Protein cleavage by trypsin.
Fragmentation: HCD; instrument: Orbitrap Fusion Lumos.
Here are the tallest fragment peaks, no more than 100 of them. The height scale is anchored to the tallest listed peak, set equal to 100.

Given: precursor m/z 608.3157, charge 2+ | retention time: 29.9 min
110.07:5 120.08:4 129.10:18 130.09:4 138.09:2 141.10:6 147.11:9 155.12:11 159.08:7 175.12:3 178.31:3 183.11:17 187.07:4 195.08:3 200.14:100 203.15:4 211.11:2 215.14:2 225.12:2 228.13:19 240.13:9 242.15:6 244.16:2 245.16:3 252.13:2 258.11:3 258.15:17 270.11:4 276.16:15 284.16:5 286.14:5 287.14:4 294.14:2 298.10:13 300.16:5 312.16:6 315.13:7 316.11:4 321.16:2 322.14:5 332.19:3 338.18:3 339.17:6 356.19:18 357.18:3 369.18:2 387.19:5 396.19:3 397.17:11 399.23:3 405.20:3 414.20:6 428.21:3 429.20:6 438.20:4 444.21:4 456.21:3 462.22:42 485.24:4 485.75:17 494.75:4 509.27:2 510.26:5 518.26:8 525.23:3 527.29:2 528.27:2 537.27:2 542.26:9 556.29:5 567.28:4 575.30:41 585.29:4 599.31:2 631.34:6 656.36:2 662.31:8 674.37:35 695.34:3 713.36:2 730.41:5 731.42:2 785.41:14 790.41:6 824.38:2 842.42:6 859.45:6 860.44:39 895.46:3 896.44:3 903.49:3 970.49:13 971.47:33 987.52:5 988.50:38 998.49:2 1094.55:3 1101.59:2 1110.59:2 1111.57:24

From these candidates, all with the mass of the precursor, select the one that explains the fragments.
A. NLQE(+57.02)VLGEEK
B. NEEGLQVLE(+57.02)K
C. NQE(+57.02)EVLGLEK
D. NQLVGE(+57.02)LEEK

Option A, NLQE(+57.02)VLGEEK.

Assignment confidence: probable
Marked peaks: 147.11 y1; 276.16 y2; 405.20 y3; 462.22 y4; 575.30 y5; 674.37 y6; 860.44 y7; 988.50 y8; 494.75 y8++; 1101.59 y9; 228.13 b2; 356.19 b3; 542.26 b4; 129.10 y1-H2O; 130.09 y1-NH3; 258.15 y2-H2O; 387.19 y3-H2O; 444.21 y4-H2O; 656.36 y6-H2O; 842.42 y7-H2O; 970.49 y8-H2O; 971.47 y8-NH3; 485.75 y8-H2O++; 211.11 b2-NH3; 338.18 b3-H2O; 339.17 b3-NH3; 525.23 b4-NH3; 200.14 a2; 599.31 parent-H2O++; 159.08 internal-GE-CO; 187.07 internal-GE; 242.15 internal-LQ; 286.14 internal-E(+57.02)V; 287.14 internal-QE(+57.02)-CO; 298.10 internal-GEE-H2O; 300.16 internal-LGE; 315.13 internal-QE(+57.02); 316.11 internal-GEE; 396.19 internal-QE(+57.02)V-H2O; 414.20 internal-QE(+57.02)V; 428.21 internal-LQE(+57.02); 429.20 internal-LGEE; 527.29 internal-LQE(+57.02)V